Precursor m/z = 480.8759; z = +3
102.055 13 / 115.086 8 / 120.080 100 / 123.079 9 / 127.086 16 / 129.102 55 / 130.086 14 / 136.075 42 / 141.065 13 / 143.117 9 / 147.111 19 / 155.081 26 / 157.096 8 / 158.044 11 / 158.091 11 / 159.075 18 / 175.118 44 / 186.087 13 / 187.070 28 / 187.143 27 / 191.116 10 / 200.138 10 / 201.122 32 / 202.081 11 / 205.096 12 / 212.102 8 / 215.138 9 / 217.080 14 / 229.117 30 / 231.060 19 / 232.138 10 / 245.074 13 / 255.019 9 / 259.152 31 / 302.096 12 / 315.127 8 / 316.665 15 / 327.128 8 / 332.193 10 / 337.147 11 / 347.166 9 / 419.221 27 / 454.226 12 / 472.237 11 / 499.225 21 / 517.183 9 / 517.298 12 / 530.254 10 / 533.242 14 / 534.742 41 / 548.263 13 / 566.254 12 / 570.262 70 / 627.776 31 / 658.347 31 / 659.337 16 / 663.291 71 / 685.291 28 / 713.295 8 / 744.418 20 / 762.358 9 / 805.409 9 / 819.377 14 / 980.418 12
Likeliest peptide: AN[Deamidated]DAASYDDWRR (confident)
Mods: deamidation on N2
Theoretical neutral mass: 1439.6066 Da
Error: -0.5 ppm
Matched intensity: 33%
Bonds covered: 8 of 11
Precursor neutral mass: 1439.606 Da
Residues the ladder does not order: S6-D8, W10-R11
Ion assignments: 136.08 (Imm-Y), 158.09 (y1-NH3), 159.08 (a2), 175.12 (y1), 187.07 (b2), 259.15 (y3^2), 302.10 (b3), 316.67 (y4^2), 499.23 (y7^2), 517.30 (y3), 534.74 (y8^2), 570.26 (y9^2), 627.78 (y10^2), 685.29 (y11^2), 980.42 (y7-NH3)

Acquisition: Sample conditions: organism: bacterioplankton community (unclassified bacteria); material: seawater, 0.2-3 µm filter fraction (free-living bacteria); setting: coastal North Sea, 1 m depth, spring phytoplankton bloom; time: sampling day 7; time of day: 9 pm (late); fraction: gel slice 20. Peptides were produced with trypsin as the protease. Instrument: Q Exactive, HCD.